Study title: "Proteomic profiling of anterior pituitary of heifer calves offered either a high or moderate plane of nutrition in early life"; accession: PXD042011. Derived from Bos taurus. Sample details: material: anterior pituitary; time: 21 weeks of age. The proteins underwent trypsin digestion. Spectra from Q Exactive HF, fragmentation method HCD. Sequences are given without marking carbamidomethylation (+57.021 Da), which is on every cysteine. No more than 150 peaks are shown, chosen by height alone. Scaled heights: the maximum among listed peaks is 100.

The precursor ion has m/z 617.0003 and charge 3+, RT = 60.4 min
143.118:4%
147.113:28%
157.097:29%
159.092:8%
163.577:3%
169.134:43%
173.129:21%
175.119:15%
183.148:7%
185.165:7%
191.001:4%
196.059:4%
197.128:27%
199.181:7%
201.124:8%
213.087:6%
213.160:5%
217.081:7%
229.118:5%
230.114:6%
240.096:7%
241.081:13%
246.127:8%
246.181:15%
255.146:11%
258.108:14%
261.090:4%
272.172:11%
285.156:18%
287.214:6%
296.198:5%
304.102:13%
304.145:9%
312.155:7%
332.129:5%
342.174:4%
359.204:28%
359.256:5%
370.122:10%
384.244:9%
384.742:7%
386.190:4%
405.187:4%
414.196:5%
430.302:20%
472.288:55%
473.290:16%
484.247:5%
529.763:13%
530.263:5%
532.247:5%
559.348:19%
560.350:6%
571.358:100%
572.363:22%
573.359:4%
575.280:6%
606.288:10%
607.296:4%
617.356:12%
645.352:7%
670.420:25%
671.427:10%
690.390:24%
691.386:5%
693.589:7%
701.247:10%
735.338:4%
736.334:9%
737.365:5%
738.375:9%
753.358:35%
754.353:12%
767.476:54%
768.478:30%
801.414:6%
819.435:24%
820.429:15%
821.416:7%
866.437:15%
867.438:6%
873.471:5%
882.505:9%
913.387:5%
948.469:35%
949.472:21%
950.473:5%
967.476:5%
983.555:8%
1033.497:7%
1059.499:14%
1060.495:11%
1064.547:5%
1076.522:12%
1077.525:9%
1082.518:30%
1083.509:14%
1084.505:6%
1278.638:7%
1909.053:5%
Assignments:
175.119 y1 +R
272.172 y2 +P
359.204 y3 +S
472.288 y4 +L
571.358 y5 +V
670.420 y6 +V
767.476 y7 +P
384.244 y7(2+)
882.505 y8 +D
983.555 y9 +T
606.288 b5
753.358 b6 +F
866.437 b7 +I
484.247 b8(2+) +T
1082.518 b9 +D
1278.638 b11 +PV
255.146 y2-NH3
342.174 y3-NH3
532.247 b4-NH3
735.338 b6-H2O
736.334 b6-NH3
169.134 int(PV-CO)
173.129 int(LS-CO)
185.165 int(VL-CO)
197.128 int(PV)
201.124 int(LS)
213.087 int(DP)
213.160 int(VL)
217.081 int(TD)
230.114 int(EQ-CO)
240.096 int(EQ-H2O)
258.108 int(EQ)
296.198 int(PVV)
312.155 int(DPV)
384.742 y7(2+) iso1
473.290 y4 iso1
572.363 y5 iso1
607.296 b5 iso1
671.427 y6 iso1
768.478 y7 iso1
867.438 b7 iso1
Likeliest peptide: KYEQGFITDPVVLSPR
Certainty: very high
Modifications: none; Molecular formula: C85H133N21O25; Precursor mass error: +0.5 ppm; Backbone bonds with an ion: 11 of 15; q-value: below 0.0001; From protein: Inosine-5'-monophosphate dehydrogenase 2 (IMPDH2, Q3SWY3); Location: 109-124; Organism: Bos taurus; Precursor neutral mass: 1847.979 Da; Order taken from the database: K1-G5